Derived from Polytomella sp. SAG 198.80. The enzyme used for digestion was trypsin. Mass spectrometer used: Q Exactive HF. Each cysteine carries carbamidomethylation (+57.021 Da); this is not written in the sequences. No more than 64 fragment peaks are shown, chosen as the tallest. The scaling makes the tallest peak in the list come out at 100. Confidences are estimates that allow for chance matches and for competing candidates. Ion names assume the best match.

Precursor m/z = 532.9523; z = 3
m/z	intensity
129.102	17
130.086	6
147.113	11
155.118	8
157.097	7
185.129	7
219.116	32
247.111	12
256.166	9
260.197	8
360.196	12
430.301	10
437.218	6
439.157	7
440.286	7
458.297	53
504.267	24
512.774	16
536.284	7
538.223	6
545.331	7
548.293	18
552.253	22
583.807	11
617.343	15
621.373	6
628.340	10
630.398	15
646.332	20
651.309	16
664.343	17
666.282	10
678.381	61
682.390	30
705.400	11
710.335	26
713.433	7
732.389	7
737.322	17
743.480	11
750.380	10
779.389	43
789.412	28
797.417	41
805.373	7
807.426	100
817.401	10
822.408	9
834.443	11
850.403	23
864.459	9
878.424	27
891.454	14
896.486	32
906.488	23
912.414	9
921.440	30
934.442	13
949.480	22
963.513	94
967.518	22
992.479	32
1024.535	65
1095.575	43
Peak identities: 129.10 y(1)-H2O | 130.09 y(1)-NH3 | 147.11 y(1) | 219.12 a(2) | 247.11 b(2) | 256.17 int. LAA | 360.20 b(3) | 430.30 y(4) | 437.22 int. HDAL | 439.16 int. DHDA | 504.27 y(10)-NH3²⁺ | 512.77 y(10)²⁺ | 545.33 y(5) | 548.29 y(11)²⁺ | 583.81 y(12)²⁺ | 682.39 y(6) | 797.42 y(7) | 896.49 y(8) | 967.52 y(9) | 1024.54 y(10) | 1095.58 y(11)
ID: M(ox)VLAAAGAVDHDALVK [very strong, 99%]
Elemental formula: C69H117N19O22S
Calculated monoisotopic mass: 1595.8341 Da
Precursor error: +0.6 ppm
Explained intensity: 33%
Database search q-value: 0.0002
Stretches of unproven order: M1-V2, A13-V15